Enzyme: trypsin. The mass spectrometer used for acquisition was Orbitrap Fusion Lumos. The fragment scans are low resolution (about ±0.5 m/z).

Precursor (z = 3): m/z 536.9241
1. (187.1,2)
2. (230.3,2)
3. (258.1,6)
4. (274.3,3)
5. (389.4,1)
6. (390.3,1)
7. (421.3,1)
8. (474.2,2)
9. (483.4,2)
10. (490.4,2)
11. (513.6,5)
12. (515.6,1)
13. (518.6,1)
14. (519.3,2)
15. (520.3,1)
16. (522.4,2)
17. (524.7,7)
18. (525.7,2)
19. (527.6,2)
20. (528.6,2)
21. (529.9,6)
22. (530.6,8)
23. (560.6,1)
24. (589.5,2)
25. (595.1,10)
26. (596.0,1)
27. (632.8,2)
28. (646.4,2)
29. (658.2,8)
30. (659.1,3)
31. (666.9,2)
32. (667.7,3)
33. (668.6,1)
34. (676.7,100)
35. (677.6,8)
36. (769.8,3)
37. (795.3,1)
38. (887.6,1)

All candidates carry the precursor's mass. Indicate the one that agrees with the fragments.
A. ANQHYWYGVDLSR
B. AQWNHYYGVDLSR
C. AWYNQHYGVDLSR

Choice C, AWYNQHYGVDLSR. How many b and y ions does each candidate match? 5 for A, 5 for B and 10 for C.

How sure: near certain
Ions assigned:
ion	m/z
a2	230.3
b2	258.1
y12^3	513.6
y10^2	595.1
y11^2	676.7
y12^2	769.8